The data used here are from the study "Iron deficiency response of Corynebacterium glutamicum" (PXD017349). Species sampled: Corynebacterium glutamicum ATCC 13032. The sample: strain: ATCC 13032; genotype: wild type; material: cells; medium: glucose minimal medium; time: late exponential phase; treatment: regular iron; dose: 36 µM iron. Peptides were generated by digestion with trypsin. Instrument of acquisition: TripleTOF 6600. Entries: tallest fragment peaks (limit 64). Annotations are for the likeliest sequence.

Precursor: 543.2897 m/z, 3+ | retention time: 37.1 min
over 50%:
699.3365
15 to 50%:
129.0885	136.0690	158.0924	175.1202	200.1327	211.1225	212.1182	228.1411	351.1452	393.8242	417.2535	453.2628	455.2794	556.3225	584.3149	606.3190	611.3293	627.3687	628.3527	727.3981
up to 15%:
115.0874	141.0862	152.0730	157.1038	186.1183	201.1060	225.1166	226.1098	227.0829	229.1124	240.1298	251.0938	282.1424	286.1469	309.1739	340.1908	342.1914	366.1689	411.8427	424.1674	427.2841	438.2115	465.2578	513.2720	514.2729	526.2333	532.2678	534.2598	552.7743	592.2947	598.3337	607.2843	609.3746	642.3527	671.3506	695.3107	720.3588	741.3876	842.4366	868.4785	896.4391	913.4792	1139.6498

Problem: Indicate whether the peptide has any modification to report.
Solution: No, none.

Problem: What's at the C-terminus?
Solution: Arginine, R.

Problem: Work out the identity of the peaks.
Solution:
175.1202 y1
417.2535 y3
532.2678 y4
465.2578 y7++
228.1411 b2
342.1914 b3
455.2794 b4
584.3149 b5
699.3365 b6
606.3190 b10++
158.0924 y1-NH3
286.1469 y2-H2O
671.3506 y5-NH3
211.1225 b2-NH3
556.3225 a5

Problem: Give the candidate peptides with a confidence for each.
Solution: ARNIEDIQRDIER
How sure: almost certain, 99%
Competing matches: nothing close

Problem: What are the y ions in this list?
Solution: y1, y3, y4 and y7.